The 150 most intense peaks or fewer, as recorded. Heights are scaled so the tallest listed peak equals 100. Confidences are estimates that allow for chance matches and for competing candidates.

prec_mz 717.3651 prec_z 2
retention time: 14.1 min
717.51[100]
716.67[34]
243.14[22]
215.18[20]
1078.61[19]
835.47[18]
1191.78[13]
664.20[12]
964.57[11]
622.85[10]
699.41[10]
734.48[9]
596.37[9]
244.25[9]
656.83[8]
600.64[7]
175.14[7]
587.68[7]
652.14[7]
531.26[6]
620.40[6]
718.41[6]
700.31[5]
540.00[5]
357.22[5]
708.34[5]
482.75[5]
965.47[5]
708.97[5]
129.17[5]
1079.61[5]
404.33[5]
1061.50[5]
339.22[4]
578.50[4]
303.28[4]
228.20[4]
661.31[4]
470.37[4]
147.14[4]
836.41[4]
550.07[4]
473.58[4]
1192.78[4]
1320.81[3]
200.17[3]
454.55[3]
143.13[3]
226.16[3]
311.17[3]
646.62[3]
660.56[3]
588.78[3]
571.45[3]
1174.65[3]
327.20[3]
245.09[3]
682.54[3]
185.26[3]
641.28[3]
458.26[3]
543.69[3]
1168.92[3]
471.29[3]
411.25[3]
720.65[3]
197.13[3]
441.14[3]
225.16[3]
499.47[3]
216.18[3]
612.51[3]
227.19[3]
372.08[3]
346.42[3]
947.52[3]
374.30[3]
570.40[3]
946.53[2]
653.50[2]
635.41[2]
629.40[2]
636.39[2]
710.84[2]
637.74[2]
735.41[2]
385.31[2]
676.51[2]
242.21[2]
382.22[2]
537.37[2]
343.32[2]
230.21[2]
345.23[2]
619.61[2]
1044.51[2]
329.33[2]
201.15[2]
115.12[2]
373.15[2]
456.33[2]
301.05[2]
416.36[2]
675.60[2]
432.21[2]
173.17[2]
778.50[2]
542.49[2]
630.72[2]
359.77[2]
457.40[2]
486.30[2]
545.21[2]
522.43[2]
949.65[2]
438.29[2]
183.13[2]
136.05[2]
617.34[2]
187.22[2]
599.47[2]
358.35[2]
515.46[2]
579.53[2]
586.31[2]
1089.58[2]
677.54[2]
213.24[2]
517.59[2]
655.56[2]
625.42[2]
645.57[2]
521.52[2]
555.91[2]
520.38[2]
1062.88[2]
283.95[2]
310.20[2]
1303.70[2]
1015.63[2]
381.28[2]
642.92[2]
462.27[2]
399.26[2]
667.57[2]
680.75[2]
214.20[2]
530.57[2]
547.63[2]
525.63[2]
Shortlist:
- IELNETNSETKR (99%)
Chemical formula: C58H100N18O24
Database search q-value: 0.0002
Precursor neutral mass: 1432.716 Da
Peak annotations:
175.14: y1+
303.28: y2+
404.33: y3+
620.40: y5+
734.48: y6+
835.47: y7+
964.57: y8+
1078.61: y9+
1191.78: y10+
596.37: y10++
243.14: b2+
470.37: b4+
946.53: y8-H2O+
947.52: y8-NH3+
1061.50: y9-NH3+
1174.65: y10-NH3+
1303.70: y11-NH3+
225.16: b2-H2O+
215.18: a2+
708.34: p-H2O++
735.41: y6+ 13C
836.41: y7+ 13C
965.47: y8+ 13C
1079.61: y9+ 13C
1192.78: y10+ 13C

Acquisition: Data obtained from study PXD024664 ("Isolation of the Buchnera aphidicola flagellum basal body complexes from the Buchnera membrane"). Origin (species): Buchnera aphidicola str. APS (Acyrthosiphon pisum). Recorded for this sample: strain: APS (symbiont of Acyrthosiphon pisum); material: Buchnera cells isolated from pea aphids; host: Acyrthosiphon pisum line LSR1, 4th instar. Peptides were generated by digestion with trypsin. The peptides were measured on Orbitrap Fusion. Fragment m/z values are accurate only to about 0.5.